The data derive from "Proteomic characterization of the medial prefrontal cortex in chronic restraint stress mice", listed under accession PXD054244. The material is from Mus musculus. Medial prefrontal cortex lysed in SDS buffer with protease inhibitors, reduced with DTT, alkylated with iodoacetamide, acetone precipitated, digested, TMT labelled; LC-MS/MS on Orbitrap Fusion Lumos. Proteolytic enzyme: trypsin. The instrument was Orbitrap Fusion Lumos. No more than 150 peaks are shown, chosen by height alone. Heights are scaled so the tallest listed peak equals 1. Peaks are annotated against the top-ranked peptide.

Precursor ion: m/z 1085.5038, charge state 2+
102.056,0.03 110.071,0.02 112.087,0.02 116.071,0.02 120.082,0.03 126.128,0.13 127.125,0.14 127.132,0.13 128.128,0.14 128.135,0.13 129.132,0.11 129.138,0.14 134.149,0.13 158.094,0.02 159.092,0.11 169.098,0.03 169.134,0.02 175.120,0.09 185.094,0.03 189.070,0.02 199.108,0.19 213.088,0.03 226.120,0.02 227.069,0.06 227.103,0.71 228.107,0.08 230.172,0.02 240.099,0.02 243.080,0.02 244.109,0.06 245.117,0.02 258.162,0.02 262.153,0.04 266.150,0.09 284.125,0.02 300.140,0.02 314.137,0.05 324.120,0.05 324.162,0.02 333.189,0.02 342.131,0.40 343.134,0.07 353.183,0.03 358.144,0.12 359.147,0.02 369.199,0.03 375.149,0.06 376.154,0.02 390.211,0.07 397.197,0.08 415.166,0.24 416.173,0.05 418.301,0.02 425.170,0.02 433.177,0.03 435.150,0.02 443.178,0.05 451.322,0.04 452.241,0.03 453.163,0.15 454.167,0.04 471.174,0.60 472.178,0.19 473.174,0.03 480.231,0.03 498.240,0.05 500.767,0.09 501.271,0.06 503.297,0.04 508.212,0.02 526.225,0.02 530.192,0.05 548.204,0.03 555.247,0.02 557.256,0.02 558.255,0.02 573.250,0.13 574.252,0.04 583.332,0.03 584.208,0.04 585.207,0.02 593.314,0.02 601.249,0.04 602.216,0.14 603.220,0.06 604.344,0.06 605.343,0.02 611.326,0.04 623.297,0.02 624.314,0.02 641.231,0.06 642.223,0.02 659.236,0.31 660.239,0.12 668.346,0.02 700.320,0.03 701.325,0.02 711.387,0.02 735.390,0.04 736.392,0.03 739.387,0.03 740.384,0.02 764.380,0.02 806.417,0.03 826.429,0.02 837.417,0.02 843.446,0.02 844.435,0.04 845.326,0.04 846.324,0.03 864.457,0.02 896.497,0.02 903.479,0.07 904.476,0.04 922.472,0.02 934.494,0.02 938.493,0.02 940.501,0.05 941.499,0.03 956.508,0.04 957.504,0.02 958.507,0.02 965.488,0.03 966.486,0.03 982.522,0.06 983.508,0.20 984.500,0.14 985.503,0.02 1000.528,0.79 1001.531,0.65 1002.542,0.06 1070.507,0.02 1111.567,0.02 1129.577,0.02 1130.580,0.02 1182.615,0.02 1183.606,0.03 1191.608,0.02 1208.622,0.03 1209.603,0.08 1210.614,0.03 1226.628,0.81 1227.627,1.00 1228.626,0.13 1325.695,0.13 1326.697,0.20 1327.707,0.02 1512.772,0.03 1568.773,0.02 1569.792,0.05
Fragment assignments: y1 +R at 175.120; y2 +S at 262.153; y3 +A at 333.189; y4 +G at 390.211; y5 +L at 503.297; y6 +T at 604.344; y7 +M at 735.390; y8 +A at 806.417; y9 +P at 903.479; y10 +P at 1000.528; y10^2 at 500.767; y11 +E at 1129.577; y12 +P at 1226.628; y13 +V at 1325.695; b3 +[Acetyl]-SDP at 342.131; b4 +E at 471.174; b5 +M at 602.216; b6 +G at 659.236; b7 +W at 845.326; y1-NH3 at 158.094; y10-H2O at 982.522; y10-NH3 at 983.508; y11-H2O at 1111.567; y12-H2O at 1208.622; y12-NH3 at 1209.603; b2-H2O at 227.069; b3-H2O at 324.120; b4-H2O at 453.163; b5-H2O at 584.208; b6-H2O at 641.231; a1 at 102.056; a3 at 314.137; a4 at 443.178; int. PA at 169.098; int. DP-CO at 185.094; int. MG at 189.070; int. PE-CO at 199.108; int. DP at 213.088; int. PE at 227.103; int. GW at 244.109; int. PPA at 266.150; int. PAM at 300.140; int. PEM at 358.144; int. MGW at 375.149; int. PEMG at 415.166; int. DPEM at 473.174; int. PPAMT at 498.240; int. PEMGW at 601.249; int. PPAMTL at 611.326; int. PEMGWV at 700.320; immonium R-NH3 at 112.087; immonium W at 159.092; tag reporter at 126.128; tag reporter at 127.125; tag reporter at 127.132; tag reporter at 128.128; tag reporter at 128.135; tag reporter at 129.132; tag reporter at 129.138; tag reporter at 134.149; int. PE iso1 at 228.107; b3 iso1 at 343.134; int. PEM iso1 at 359.147; int. MGW iso1 at 376.154; int. PEMG iso1 at 416.173; b4-H2O iso1 at 454.167; b4 iso1 at 472.178; y10^2 iso1 at 501.271; b5-H2O iso1 at 585.207; b5 iso1 at 603.220; y6 iso1 at 605.343; b6 iso1 at 660.239; int. PEMGWV iso1 at 701.325; y7 iso1 at 736.392; b7 iso1 at 846.324; y9 iso1 at 904.476; y10 iso1 at 1001.531; y10 iso2 at 1002.542; y11 iso1 at 1130.580; y12-NH3 iso1 at 1210.614; y12 iso1 at 1227.627; y12 iso2 at 1228.626
Candidates, best first:
1) [Acetyl]-SDPEMGWVPEPPAMTLGASR: almost certain
Elemental formula: C94H144N24O31S2
Monoisotopic mass: 2168.9871 Da
Matched intensity: 83%
Backbone bonds with an ion: 17 of 19
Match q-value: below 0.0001
Taxon: Mus musculus
Neutral mass: 2168.993 Da
Stretches of unproven order: S1-P3